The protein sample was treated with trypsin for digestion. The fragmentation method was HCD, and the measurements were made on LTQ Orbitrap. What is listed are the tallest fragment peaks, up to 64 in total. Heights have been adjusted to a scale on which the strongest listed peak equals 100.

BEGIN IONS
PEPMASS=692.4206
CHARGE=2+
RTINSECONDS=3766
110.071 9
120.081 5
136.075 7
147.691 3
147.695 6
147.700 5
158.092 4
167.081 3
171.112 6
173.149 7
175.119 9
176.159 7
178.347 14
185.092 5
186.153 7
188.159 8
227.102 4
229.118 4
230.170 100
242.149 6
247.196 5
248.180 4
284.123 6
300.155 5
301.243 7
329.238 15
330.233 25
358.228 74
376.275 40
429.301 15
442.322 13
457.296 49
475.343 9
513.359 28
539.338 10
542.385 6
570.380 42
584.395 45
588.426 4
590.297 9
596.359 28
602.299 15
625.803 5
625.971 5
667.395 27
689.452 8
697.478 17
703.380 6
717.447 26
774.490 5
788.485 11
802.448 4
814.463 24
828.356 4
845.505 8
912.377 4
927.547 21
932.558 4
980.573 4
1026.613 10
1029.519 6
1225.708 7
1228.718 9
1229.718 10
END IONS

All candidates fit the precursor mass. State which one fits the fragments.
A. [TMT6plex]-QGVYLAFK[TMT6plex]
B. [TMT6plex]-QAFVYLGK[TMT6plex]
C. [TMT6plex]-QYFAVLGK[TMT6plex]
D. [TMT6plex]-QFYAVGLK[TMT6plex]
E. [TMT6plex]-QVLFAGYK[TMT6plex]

E.

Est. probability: 99%
Annotated peaks: 120.08 -> immonium F, 136.08 -> immonium Y, 230.17 -> intact tag, 330.23 -> a1, 358.23 -> b1, 376.28 -> y1, 429.30 -> a2, 457.30 -> b2, 539.34 -> y2, 542.39 -> a3, 570.38 -> b3, 596.36 -> y3, 667.40 -> y4, 689.45 -> a4, 717.45 -> b4, 788.49 -> b5, 814.46 -> y5, 845.51 -> b6, 927.55 -> y6, 1026.61 -> y7